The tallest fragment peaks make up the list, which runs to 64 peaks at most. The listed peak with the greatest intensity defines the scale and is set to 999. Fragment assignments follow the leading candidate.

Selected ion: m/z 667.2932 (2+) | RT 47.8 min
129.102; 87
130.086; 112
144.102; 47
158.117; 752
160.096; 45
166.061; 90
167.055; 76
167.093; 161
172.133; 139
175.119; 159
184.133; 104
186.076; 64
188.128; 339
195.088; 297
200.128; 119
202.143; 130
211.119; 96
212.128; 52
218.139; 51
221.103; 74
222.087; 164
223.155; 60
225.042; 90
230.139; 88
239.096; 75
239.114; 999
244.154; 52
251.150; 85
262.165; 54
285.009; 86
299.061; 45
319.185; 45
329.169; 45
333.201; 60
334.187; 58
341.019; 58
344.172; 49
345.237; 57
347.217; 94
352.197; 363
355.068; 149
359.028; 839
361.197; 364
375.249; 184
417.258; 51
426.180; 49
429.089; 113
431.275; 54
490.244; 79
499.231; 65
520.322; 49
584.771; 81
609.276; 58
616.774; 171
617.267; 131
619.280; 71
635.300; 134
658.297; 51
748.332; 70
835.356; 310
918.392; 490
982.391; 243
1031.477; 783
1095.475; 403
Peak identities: 239.114 is b2 | 1031.477 is y8-CH4SO | 918.392 is y7-CH4SO | 1095.475 is y8 | 361.197 is y2 | 352.197 is b3 | 835.356 is y6 | 982.391 is y7 | 616.774 is y9^2 | 175.119 is y1 | 635.300 is prec-CH4SO^2 | 211.119 is a2 | 584.771 is y9-CH4SO^2 | 490.244 is y3 | 221.103 is b2-H2O | 619.280 is y4 | 748.332 is y5 | 499.231 is b4 | 334.187 is b3-H2O | 658.297 is prec-H2O^2 | 344.172 is y2-NH3
Sequences that fit:
#1 THLM[+15.9949]SEEEWR | 99%
Mods: oxidation on M4 | Chemical formula: C56H84N16O20S | Monoisotopic mass: 1332.5769 Da | Precursor mass error: -3.7 ppm | Intensity explained: 48% | Organism: Homo sapiens | Stretches of unproven order: none

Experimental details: Sample origin: Homo sapiens. Conditions of this sample: run type: fraction series; strain: HEK293; material: cells; dose: 250 µg peptide; fraction: 03. The proteins underwent trypsin digestion. Fragmented by HCD.